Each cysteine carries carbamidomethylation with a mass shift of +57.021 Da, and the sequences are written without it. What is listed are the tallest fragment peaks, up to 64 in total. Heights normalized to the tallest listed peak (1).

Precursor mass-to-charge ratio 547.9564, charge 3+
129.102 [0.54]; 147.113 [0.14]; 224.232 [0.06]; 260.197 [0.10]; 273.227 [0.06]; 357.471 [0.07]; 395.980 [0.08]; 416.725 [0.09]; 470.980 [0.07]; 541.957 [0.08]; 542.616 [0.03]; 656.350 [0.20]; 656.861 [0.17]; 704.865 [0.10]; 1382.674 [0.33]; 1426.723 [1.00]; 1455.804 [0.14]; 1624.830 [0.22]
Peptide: SKDNTTEHLRAELK (probable, 90%)
Modifications: none
Elemental formula: C68H116N22O25
Calculated mass: 1640.8482 Da
Error: -0.5 ppm
Matched intensity: 72%
Backbone bonds with an ion: 4 of 13
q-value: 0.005
Neutral mass: 1640.847 Da
Stretches of unproven order: S1-K2, N4-E12
Marked peaks: y1-H2O (129.10); y1 (147.11); y2 (260.20); precursor-H2O+++ (541.96); y11++ (656.35); y12-H2O++ (704.87); b12 (1382.67); y12 (1426.72)

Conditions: Sample: Salmonella enterica subsp. enterica serovar Typhimurium str. 14028S. Experimental condition: strain: 14028s (NCTC 12023); genotype: wild type; material: whole cell lysate; treatment: growth temperature 20 °C; medium: LB medium. The digest was prepared with trypsin. The measurements were made on Q Exactive.